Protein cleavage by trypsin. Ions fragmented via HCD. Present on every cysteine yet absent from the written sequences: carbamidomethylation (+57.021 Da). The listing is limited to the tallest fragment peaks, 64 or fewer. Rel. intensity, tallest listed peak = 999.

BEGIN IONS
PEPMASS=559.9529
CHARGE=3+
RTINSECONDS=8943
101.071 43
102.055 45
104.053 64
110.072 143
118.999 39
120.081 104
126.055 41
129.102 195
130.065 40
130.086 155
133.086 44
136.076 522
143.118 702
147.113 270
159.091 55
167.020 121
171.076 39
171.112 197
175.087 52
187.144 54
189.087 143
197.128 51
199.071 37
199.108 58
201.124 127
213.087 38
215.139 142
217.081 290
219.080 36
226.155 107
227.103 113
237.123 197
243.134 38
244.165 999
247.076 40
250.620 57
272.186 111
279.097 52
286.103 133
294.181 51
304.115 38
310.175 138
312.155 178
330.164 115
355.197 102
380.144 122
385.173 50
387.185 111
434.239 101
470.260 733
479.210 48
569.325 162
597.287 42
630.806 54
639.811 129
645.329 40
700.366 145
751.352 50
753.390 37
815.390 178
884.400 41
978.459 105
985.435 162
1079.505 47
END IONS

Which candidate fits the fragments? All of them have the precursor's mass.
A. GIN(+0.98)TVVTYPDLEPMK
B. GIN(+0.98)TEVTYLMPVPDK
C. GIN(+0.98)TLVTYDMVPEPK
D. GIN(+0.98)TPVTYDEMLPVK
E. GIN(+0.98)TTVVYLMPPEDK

Option C. In terms of matched b and y ions, the counts are 3 for A, 3 for B, 10 for C, 4 for D and 3 for E.

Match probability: 99%
Labelled peaks: 244.165 is y2, 470.260 is y4, 143.118 is a2, 136.076 is imm Y, 217.081 is int N(+0.98)T, 147.113 is y1, 171.112 is b2, 129.102 is y1-H2O, 815.390 is y7, 312.155 is int IN(+0.98)T-H2O, 569.325 is y5, 130.086 is y1-NH3, 700.366 is y6, 189.087 is int N(+0.98)T-CO, 215.139 is int TL, 201.124 is int VT, 380.144 is int TYD, 330.164 is int IN(+0.98)T, 227.103 is int PE, 387.185 is b4, 226.155 is y2-H2O, 978.459 is b9, 355.197 is y3-H2O, 104.053 is imm M, 199.108 is int PE-CO, 187.144 is int TL-CO, 279.097 is int YD, 197.128 is int VP, 479.210 is int VTYD, 1079.505 is y9, 102.055 is imm E, 199.071 is int N(+0.98)T-H2O